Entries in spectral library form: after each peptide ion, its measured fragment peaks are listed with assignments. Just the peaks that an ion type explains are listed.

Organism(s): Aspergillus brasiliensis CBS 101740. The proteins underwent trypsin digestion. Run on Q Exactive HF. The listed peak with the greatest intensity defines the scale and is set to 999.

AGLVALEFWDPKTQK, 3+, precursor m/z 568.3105
120.08  590 "Imm-F"
129.10  267 "y1-H2O"
143.12  187 "internal GL-CO"
147.11  110 "y1"
157.13  284 "internal AL-CO"
159.09  103 "Imm-W"
171.11  282 "internal GL"
185.13  337 "internal AL"
214.15  105 "a3"
226.15  223 "internal PK"
242.15  461 "b3"
243.13  160 "internal LE"
314.17  130 "internal ALE"
376.22  100 "y3"
525.28  118 "y8++"
601.37  999 "y5"
706.38  107 "b13-NH3++"
716.39  204 "y6"
902.46  238 "y7"
1049.53  303 "y8"
1178.58  176 "y9"
Conf.: very high

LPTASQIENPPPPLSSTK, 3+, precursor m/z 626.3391
147.11  68 "y1"
167.12  71 "internal PP-CO"
183.15  145 "a2"
195.11  102 "internal PP"
216.10  78 "internal SQ"
243.14  72 "internal IE"
270.14  59 "internal PTA"
357.18  84 "internal IEN"
365.21  287 "y7++"
400.22  47 "internal ASQI"
413.74  290 "y8++"
462.26  335 "y9++"
470.26  62 "b5"
485.23  148 "internal QIEN"
580.31  207 "b6-H2O"
598.32  393 "b6"
632.36  308 "y6"
683.41  109 "a7"
711.41  302 "b7"
729.41  987 "y7"
808.45  58 "y8-H2O"
826.46  999 "y8"
840.44  195 "b8"
923.52  578 "y9"
937.47  144 "b9-NH3"
954.48  189 "b9"
Conf.: very high